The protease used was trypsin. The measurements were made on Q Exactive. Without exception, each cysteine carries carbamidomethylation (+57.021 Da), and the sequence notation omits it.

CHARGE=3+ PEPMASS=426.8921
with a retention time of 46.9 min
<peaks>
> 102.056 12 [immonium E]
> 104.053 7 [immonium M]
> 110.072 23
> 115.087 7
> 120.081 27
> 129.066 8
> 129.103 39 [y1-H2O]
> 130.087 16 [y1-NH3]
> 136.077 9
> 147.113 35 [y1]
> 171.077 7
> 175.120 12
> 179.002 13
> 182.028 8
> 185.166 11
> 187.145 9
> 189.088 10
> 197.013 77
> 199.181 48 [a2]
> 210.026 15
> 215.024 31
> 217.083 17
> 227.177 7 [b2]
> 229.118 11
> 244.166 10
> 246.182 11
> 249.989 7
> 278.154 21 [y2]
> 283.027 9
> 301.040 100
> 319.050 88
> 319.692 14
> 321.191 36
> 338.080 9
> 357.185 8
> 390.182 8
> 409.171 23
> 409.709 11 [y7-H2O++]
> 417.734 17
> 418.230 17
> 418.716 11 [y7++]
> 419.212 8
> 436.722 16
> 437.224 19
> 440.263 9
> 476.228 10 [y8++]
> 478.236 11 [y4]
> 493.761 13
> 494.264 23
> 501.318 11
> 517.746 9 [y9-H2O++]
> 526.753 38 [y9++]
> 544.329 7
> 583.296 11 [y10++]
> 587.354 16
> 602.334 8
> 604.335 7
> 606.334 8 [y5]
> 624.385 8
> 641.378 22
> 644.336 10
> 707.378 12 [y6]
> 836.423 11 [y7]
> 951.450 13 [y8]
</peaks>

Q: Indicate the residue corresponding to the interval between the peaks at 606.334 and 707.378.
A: The residue matching the gap of 101.044 is threonine (T), residue mass 101.048.

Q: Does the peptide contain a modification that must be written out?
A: No modifications to list.

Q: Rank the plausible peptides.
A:
1. IITDETKAEMK	very strong